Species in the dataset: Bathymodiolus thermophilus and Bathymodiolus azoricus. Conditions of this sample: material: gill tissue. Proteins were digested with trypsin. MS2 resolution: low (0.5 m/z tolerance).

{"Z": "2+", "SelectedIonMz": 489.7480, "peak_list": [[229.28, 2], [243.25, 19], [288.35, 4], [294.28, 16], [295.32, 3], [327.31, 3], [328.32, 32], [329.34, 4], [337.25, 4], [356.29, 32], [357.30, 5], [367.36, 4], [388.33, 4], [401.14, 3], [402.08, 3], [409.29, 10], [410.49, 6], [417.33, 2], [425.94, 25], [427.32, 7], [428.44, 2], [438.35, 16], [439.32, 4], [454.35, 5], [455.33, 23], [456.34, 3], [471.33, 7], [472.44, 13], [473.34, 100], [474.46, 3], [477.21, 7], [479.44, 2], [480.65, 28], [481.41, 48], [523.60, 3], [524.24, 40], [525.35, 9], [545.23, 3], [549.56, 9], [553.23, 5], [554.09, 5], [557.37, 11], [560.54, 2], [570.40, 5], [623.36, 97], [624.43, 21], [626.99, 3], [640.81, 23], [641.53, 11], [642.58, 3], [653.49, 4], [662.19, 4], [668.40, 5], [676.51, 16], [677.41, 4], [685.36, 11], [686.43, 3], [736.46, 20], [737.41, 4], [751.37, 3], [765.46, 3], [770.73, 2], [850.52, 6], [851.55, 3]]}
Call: AGNLVDDFK (very high, 99%)
Chemical formula: C43H67N11O15
Monoisotopic mass: 977.4818 Da
Error: -0.4 ppm
Share of listed intensity explained: 52%
Cleavages seen: 6 of 8
Residues the ladder does not order: A1-G2, F8-K9
Ions assigned: y5 = 623.36, y4 = 524.24, b4 = 356.29, precursor-18^2 = 480.65, y7^2 = 425.94, b5 = 455.33, y5 13C = 624.43, y6 = 736.46, b3 = 243.25, y2 = 294.28, b5-17 = 438.35, b7 = 685.36, y3 = 409.29, y4 13C = 525.35, a5 = 427.32, y7 = 850.52, b7-17 = 668.40, b6 = 570.40, b4 13C = 357.30, b5-17 13C = 439.32, y6 13C = 737.41, b5 13C = 456.34, b7 13C = 686.43, y7 13C = 851.55